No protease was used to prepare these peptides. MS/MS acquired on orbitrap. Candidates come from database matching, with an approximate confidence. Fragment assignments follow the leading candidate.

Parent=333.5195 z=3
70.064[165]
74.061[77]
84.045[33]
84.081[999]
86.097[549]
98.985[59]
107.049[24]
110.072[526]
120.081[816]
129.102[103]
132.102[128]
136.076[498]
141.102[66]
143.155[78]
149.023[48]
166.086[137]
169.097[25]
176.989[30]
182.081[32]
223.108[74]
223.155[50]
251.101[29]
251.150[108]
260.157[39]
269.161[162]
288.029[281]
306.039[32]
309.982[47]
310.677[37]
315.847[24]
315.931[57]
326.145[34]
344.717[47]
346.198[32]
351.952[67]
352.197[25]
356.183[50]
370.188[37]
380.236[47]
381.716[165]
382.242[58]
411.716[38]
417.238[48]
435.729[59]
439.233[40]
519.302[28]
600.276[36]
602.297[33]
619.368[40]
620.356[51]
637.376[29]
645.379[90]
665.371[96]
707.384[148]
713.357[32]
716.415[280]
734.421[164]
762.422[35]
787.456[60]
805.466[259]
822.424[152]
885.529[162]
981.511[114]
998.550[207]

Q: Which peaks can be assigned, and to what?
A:
132.10 → y1
269.16 → y2
382.24 → y3
519.30 → y4
260.16 → y4²⁺
620.36 → y5
310.68 → y5²⁺
707.38 → y6
435.73 → y7²⁺
251.15 → y2-H2O
600.28 → b5-NH3
713.36 → b6-NH3
326.15 → STH internal
352.20 → THL internal
439.23 → STHL internal
74.06 → T immonium
84.08 → K-NH3 immonium
86.10 → L/I immonium
110.07 → H immonium
136.08 → Y immonium

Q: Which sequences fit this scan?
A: KYSTHLHL 99%

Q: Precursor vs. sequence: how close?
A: Theoretical m/z = 333.5188, thus error = +2.2 ppm.

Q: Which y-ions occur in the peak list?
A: y1, y2, y3, y4, y5, y6 and y7.

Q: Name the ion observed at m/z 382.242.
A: The ion y3 accounts for m/z 382.242: the last 3 residues (LHL), charge 1+.

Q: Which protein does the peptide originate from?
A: Syntaxin-binding protein 1 (STXBP1, P61764), residues 343 to 350 (shared; other genes: 1).